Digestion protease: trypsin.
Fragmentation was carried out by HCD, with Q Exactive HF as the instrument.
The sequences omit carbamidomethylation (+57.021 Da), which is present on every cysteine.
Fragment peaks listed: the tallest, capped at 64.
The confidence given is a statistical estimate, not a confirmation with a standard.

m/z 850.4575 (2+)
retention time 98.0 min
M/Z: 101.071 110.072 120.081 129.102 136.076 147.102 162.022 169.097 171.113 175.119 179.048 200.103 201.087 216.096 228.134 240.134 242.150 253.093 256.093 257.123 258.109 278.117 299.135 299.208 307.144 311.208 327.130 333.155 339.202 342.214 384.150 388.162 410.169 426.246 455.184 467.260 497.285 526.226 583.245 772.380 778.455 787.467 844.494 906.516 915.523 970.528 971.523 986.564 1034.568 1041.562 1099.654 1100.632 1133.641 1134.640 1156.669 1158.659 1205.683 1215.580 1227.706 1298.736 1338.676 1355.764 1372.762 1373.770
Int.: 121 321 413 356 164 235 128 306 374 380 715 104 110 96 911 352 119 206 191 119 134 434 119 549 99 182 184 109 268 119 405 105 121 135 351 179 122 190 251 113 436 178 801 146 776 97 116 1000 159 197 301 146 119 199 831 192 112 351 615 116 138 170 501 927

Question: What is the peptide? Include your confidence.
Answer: EGSAGAAGLAAGPSLTTIR 99%

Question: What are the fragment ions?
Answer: y(1) 175.12 | internal AGA 200.10 | internal GSA 216.10 | internal AGL 242.15 | b(3)-H2O 256.09 | internal GAAG 257.12 | b(4)-H2O 327.13 | b(5)-H2O 384.15 | b(6)-H2O 455.18 | b(7)-H2O 526.23 | b(8)-H2O 583.25 | y(7) 787.47 | y(8) 844.49 | y(9) 915.52 | y(10) 986.56 | y(11) 1099.65 | y(12) 1156.67 | y(13) 1227.71 | y(14) 1298.74 | y(15) 1355.76